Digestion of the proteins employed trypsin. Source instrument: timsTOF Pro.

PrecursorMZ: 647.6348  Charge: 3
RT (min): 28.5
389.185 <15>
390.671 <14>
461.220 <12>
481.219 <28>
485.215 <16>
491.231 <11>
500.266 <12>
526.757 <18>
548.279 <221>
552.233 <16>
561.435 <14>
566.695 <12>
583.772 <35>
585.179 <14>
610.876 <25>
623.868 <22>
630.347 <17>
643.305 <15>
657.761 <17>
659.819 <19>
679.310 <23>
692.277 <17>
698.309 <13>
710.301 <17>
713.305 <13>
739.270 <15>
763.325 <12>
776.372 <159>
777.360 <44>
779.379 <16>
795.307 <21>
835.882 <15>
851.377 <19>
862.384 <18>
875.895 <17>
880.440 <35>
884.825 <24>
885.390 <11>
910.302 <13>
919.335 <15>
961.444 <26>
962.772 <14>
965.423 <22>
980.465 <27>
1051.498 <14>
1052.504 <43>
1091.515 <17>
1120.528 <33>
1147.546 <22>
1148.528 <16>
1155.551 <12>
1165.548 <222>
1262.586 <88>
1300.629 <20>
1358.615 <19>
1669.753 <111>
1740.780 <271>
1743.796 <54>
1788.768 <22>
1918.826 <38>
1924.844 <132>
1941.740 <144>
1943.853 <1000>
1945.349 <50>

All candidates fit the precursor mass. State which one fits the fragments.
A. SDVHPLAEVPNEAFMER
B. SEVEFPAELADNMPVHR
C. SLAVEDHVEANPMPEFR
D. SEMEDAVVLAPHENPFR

C = SLAVEDHVEANPMPEFR.

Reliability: 99%
Ions assigned: 481.219 -> y8^2+, 500.266 -> b5, 548.279 -> y4, 679.310 -> y5, 776.372 -> y6, 862.384 -> y15-17^2+, 961.444 -> y8, 980.465 -> b9, 1051.498 -> b10, 1147.546 -> b11-18, 1148.528 -> b11-17, 1165.548 -> b11, 1262.586 -> b12, 1669.753 -> y14, 1740.780 -> y15